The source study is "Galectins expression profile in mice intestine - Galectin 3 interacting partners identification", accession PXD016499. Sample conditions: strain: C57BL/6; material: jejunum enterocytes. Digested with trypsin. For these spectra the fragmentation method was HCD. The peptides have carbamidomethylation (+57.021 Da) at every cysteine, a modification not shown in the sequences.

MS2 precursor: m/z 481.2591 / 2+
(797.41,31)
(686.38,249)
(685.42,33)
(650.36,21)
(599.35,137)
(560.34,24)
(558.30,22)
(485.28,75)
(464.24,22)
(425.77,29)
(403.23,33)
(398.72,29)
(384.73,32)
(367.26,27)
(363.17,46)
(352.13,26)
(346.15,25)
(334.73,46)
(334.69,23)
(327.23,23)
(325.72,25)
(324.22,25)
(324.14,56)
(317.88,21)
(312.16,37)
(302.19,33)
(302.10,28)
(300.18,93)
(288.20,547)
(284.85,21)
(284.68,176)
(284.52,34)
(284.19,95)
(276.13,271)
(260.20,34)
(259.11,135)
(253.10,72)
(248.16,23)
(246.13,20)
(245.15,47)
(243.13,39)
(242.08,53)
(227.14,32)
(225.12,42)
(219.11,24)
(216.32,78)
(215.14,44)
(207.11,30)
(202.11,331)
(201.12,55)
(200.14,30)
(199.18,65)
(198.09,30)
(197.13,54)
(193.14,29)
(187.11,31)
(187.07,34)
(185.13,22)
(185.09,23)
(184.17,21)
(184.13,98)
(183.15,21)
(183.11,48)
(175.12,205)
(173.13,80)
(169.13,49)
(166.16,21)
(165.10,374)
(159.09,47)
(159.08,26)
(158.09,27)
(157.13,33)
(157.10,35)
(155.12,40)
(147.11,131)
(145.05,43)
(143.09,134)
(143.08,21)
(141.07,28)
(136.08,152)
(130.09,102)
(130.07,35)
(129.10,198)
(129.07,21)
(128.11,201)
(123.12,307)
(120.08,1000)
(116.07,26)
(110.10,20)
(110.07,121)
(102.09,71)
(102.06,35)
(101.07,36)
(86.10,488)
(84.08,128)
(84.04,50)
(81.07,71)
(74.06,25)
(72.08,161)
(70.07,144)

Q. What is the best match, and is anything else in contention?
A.
#1 FQSPVDIR	0.99

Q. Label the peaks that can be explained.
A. 70.07 -> imm(P); 72.08 -> imm(V); 84.04 -> imm(Q-NH3); 86.10 -> imm(L/I); 101.07 -> imm(Q); 120.08 -> imm(F); 157.10 -> SP-CO internal; 158.09 -> y1-NH3; 169.13 -> PV-CO internal; 175.12 -> y1; 185.09 -> SP internal; 197.13 -> PV internal; 259.11 -> b2-NH3; 276.13 -> b2; 288.20 -> y2; 300.18 -> y5²⁺; 312.16 -> PVD internal; 334.69 -> y6-H2O²⁺; 363.17 -> b3; 398.72 -> y7-H2O²⁺; 403.23 -> y3; 599.35 -> y5; 686.38 -> y6; 797.41 -> y7-NH3

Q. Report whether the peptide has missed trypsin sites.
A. No site was missed.